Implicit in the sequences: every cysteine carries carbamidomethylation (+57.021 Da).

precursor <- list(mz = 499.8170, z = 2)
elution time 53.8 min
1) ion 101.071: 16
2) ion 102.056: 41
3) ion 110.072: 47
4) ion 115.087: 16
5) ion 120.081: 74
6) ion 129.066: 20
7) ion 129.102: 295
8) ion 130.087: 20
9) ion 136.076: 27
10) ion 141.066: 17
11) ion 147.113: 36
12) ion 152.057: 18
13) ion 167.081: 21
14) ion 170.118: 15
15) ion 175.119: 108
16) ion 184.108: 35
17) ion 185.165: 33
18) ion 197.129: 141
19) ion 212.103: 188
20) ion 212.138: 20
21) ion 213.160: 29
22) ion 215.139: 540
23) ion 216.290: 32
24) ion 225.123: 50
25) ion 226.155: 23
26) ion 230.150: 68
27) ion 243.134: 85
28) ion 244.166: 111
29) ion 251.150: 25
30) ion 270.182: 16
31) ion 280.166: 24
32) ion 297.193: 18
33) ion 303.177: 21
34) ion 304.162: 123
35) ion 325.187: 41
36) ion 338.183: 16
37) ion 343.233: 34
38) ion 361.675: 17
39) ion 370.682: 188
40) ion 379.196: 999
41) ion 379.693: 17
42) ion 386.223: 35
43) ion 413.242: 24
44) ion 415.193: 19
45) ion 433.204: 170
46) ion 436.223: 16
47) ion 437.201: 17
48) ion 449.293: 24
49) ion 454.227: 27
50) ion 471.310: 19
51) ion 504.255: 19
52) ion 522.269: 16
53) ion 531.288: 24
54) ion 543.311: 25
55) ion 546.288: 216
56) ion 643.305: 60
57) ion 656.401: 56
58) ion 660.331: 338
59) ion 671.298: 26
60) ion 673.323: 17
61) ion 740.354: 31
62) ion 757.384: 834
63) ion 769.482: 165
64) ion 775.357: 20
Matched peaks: y1 +K = 147.11, y2 +P = 244.17, y5 +EGL = 543.31, y6 +I = 656.40, y7 +L = 769.48, y8²⁺ +K = 449.29, b2 +TK = 230.15, b3 +L = 343.23, y1-H2O = 129.10, y1-NH3 = 130.09, y2-H2O = 226.16, b2-H2O = 212.14, immonium E = 102.06
What it could be:
1) TKLIEGLPK (confidence 90%)
PTMs: none
Mass error: +2.3 ppm
Intensity explained: 16%
Species: Mus musculus
Precursor neutral mass: 997.619 Da
Order taken from the database: E5-L7
Probable second peptide in the scan: ELPNIEER, 2+, precursor 500.26. Ions: y1 = 175.12, b2 = 243.13, y2 = 304.16, y3 = 433.20, b4 = 454.23, y4 = 546.29, y5 = 660.33, y6 = 757.38

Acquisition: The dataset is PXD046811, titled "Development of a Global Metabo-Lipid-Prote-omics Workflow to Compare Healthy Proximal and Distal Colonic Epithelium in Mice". This sample is of Mus musculus origin. Protease used: trypsin. The measurements used Q Exactive HF-X as the mass spectrometer and HCD for fragmentation.